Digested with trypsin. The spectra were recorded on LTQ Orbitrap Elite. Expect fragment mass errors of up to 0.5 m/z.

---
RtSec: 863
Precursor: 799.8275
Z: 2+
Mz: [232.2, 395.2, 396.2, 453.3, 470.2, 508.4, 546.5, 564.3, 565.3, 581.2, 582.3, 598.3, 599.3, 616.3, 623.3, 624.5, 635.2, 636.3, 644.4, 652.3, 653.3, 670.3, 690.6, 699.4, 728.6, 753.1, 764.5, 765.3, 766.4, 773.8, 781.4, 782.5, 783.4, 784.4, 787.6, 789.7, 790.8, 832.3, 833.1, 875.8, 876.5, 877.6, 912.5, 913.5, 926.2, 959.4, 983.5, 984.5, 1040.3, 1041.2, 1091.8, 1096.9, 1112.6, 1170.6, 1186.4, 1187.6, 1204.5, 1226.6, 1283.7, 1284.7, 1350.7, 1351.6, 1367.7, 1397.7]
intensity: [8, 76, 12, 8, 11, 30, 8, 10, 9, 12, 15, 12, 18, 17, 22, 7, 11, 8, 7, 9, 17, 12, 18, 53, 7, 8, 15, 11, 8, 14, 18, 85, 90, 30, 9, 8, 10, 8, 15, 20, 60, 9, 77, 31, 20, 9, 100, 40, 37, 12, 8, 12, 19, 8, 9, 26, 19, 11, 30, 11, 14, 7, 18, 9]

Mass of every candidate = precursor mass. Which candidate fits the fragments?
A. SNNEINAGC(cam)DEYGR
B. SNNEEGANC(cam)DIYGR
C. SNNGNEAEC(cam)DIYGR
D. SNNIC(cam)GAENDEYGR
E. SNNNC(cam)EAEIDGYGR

The answer is SNNGNEAEC(cam)DIYGR, option C.

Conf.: confident, 99%
Peak identities: 232.2 y2, 395.2 y3, 396.2 y3 iso1, 470.2 b5-NH3, 508.4 y4, 598.3 b6-H2O, 599.3 b6-NH3, 616.3 b6, 623.3 y5, 624.5 y5 iso1, 670.3 b7-NH3, 699.4 y12^2+, 783.4 y6, 784.4 y6 iso1, 790.8 p-H2O^2+, 912.5 y7, 913.5 y7 iso1, 959.4 b9-NH3, 983.5 y8, 984.5 y8 iso1, 1112.6 y9, 1186.4 b11-H2O, 1204.5 b11, 1226.6 y10, 1283.7 y11, 1284.7 y11 iso1, 1367.7 b12, 1397.7 y12